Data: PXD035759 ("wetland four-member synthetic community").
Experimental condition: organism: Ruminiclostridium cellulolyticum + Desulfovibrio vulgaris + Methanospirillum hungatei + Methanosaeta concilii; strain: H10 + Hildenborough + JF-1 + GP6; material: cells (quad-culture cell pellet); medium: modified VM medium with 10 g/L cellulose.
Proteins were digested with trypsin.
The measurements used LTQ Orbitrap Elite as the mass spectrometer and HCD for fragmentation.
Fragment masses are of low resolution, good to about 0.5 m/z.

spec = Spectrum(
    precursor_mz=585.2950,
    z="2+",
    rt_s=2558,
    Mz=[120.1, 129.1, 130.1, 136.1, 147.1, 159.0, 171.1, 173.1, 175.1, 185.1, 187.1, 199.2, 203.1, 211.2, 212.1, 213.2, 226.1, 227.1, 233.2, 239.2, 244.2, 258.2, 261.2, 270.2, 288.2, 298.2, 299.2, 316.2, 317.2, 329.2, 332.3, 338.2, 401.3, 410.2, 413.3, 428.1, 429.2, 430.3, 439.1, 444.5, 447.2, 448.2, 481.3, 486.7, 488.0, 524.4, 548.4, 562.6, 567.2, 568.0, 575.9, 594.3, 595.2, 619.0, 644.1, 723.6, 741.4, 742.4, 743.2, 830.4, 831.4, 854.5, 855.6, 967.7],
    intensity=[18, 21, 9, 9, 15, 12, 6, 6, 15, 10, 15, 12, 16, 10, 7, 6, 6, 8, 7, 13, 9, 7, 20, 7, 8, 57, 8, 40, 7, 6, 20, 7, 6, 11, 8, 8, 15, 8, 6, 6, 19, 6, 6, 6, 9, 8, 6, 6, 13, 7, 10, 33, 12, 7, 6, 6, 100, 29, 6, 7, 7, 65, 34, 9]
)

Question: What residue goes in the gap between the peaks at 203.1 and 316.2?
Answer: gap=113.1; residue=leucine or isoleucine (L/I); residue mass=113.1

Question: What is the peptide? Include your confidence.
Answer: DSIIFFDANK [near certain]

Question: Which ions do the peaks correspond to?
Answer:
- y1, 147.1
- y2, 261.2
- y3, 332.3
- y4, 447.2
- y5, 594.3
- y6, 741.4
- y7, 854.5
- y8, 967.7
- b2, 203.1
- b3, 316.2
- b4, 429.2
- y1-18, 129.1
- y2-17, 244.2
- b2-18, 185.1
- a2, 175.1
- a3, 288.2
- a4, 401.3
- a5, 548.4
- immonium F, 120.1
- y4 M+1, 448.2
- y5 M+1, 595.2
- y6 M+1, 742.4
- y7 M+1, 855.6

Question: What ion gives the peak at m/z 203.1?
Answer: The peak at m/z 203.1 comes from b2, that is, the first 2 residues (DS), charge 1+.

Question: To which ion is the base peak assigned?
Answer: m/z 741.4 = y6; the last 6 residues (FFDANK), charge 1+.

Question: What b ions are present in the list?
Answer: b2, b3 and b4.

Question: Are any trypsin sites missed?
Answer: Missed sites: 0.